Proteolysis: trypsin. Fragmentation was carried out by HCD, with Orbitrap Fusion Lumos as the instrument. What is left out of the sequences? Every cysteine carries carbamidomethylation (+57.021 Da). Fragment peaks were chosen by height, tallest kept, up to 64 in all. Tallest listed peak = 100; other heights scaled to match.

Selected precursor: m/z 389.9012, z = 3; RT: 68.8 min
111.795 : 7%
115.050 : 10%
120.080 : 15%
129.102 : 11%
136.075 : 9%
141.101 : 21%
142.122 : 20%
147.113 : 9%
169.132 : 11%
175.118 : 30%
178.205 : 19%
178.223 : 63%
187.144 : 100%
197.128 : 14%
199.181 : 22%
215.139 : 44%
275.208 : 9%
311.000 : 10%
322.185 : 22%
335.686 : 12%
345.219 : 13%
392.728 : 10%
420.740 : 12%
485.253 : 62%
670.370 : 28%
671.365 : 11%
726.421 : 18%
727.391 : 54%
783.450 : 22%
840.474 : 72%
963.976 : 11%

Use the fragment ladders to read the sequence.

At charge 3+, a precursor m/z of 389.9012 gives a neutral mass of 1166.682 Da.

y series (read from the C-terminus; start 19.018, water plus a proton):
y1 175.118: +156.100 = R
y2 322.185: +147.067 = F
y3 485.253: +163.068 = Y
y? 727.391: +242.138 = maybe E + L/I, or K + N; order not shown
y? 840.474: +113.083 = L/I
Delta (MH+ - last y): 327.22 = unidentified residues

Partial sequence: <gap 327.22>L<gap 242.138>YFR. L stands for leucine or isoleucine, which have the same mass.

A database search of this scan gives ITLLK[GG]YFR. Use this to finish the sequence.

- ITL: calculated 327.216, observed 327.22
- K[GG]: calculated 242.138, observed 242.138
Whole peptide: calculated 1166.681 Da, measured 1166.682.

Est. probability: 99%
Peak annotations: y1 175.118, y2 322.185, y3 485.253, y4 727.391, y5 840.474, y5^2 420.740, b2 215.139, b2-H2O 197.128, a2 187.144, immonium F 120.080, immonium Y 136.075